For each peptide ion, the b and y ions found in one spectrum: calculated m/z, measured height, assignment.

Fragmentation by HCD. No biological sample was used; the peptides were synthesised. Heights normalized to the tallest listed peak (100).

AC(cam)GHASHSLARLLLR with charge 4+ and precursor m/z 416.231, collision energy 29
175.119 17 y1
232.075 9 b2
288.203 3 y2
289.096 1 b3
360.233 13 y9^3
361.145 3 b7^2
371.258 4 y6^2
389.244 3 y10^3
401.287 2 y3
412.923 6 y11^3
426.155 6 b4
427.800 13 y7^2
458.609 44 y12^3
471.316 50 y8^2
477.616 90 y13^3
514.371 4 y4
530.960 91 y14^3
539.846 15 y9^2
583.362 46 y10^2
584.225 1 b6
618.880 100 y11^2
687.410 7 y12^2
715.921 3 y13^2

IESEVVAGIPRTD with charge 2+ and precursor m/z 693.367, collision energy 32
243.134 60 b2
330.166 17 b3
391.194 3 y3
459.209 21 b4
488.246 88 y4
558.277 13 b5
601.330 12 y5
657.345 3 b6
658.352 86 y6
728.383 1 b7
729.389 100 y7
785.404 2 b8
828.457 92 y8
927.526 27 y9
1056.568 8 y10
1143.600 39 y11
1272.643 6 y12

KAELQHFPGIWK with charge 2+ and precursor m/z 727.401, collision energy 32
147.113 44 y1
200.139 15 b2
329.182 12 b3
333.192 95 y2
442.266 7 b4
503.298 5 y4
504.767 23 b9^2
561.309 19 b10^2
570.325 7 b5
600.350 100 y5
627.835 14 y10^2
654.348 10 b11^2
663.354 16 y11^2
707.383 31 b6
747.419 33 y6
854.452 60 b7
884.478 36 y7
1008.526 16 b9
1012.536 12 y8
1121.610 49 b10
1125.620 11 y9
1254.663 9 y10
1307.690 10 b11
1325.700 10 y11

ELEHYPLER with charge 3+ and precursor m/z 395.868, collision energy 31
175.119 43 y1
243.134 4 b2
257.653 15 y4^2
304.162 63 y2
407.714 9 y6^2
417.246 53 y3
472.235 3 y7^2
514.298 100 y4
677.362 42 y5
814.421 2 y6

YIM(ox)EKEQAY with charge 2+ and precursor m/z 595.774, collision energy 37
182.081 100 y1
253.118 26 y2
277.155 35 b2
381.177 5 y3
405.689 2 b6^2
424.190 28 b3
553.233 11 b4
638.314 24 y5
681.328 4 b5
767.357 14 y6
810.370 7 b6
914.392 34 y7
938.429 5 b7
1009.466 2 b8
1027.476 3 y8

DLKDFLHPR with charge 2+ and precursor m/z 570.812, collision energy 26
175.119 4 y1
229.118 5 b2
272.172 49 y2
357.213 6 b3
392.709 2 y6^2
409.231 31 y3
456.756 100 y7^2
472.240 19 b4
513.298 92 y8^2
522.315 19 y4
619.309 8 b5
669.383 39 y5
732.393 10 b6
784.410 88 y6
869.452 28 b7
912.505 20 y7

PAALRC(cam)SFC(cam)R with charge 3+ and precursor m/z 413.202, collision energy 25
169.097 5 b2
175.119 1 y1
443.195 1 y6^2
499.737 4 y7^2
535.255 51 y8^2
569.250 1 y4
570.774 100 y9^2
729.281 1 y5

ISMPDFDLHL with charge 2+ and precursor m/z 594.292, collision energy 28
132.102 1 y1
201.123 19 b2
269.161 12 y2
382.245 7 y3
428.714 40 y7^2
429.217 11 b4
494.234 23 y8^2
497.272 3 y4
644.340 8 y5
759.367 8 y6
856.420 100 y7
987.460 14 y8
1056.482 1 b9
1074.492 24 y9

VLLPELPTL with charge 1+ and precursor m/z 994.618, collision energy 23
326.244 2 b3
330.202 12 y3
443.286 5 y4
552.339 20 b5
665.423 100 b6
669.382 68 y6
762.476 3 b7
782.466 15 y7
863.524 4 b8

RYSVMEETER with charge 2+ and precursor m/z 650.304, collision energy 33
175.119 100 y1
405.209 40 y3
534.252 40 y4
637.313 20 b5
766.355 40 b6
895.398 60 b7
980.435 40 y8
1125.488 60 b9
1143.499 80 y9

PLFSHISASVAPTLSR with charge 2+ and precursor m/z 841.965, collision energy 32
175.119 7 y1
211.144 20 b2
262.151 2 y2
358.213 9 b3
375.235 1 y3
427.232 4 b8^2
445.245 7 b4
573.336 14 y5
582.303 34 b5
619.846 11 y12^2
644.373 14 y6
663.362 5 y13^2
695.388 16 b6
736.896 9 y14^2
743.441 7 y7
782.420 5 b7
793.438 3 y15^2
830.473 21 y8
853.457 4 b8
901.510 20 y9
940.489 3 b9
988.542 100 y10
1039.557 3 b10
1101.626 44 y11
1110.594 5 b11
1238.685 17 y12
1325.717 13 y13
1472.786 5 y14